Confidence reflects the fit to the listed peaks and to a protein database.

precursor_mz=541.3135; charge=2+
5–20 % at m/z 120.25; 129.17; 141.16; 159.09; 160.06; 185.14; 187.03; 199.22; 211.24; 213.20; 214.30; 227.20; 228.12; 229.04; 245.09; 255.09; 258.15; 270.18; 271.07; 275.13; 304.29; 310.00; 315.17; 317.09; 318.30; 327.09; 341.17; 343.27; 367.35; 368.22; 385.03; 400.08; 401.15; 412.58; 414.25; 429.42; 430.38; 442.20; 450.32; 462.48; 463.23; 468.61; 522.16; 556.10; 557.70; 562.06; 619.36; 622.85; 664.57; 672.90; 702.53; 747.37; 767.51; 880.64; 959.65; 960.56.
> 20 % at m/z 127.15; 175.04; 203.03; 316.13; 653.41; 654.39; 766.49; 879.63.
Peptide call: AMLLNPGPLR
Certainty: secure
Mods: none
Calculated monoisotopic mass: 1080.6114 Da
Fragment matches: 175.04 (y1 or a2), 185.14 (b2-H2O), 203.03 (b2), 270.18 (y2-H2O or y5++), 271.07 (y2-NH3), 316.13 (b3), 327.09 (y6++), 367.35 (y3-H2O), 368.22 (y3-NH3), 385.03 (y3), 401.15 (a4), 442.20 (y4), 653.41 (y6), 654.39 (y6 iso1), 766.49 (y7), 767.51 (y7 iso1), 879.63 (y8), 880.64 (y8 iso1)

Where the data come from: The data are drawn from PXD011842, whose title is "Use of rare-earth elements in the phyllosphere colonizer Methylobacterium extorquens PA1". The sample was taken from Methylorubrum extorquens PA1. Conditions of this sample: strain: PA1; material: bacterial cells. Proteolysis: trypsin. Fragmentation: HCD; instrument: Orbitrap Fusion. Fragment tolerance: 0.5 m/z.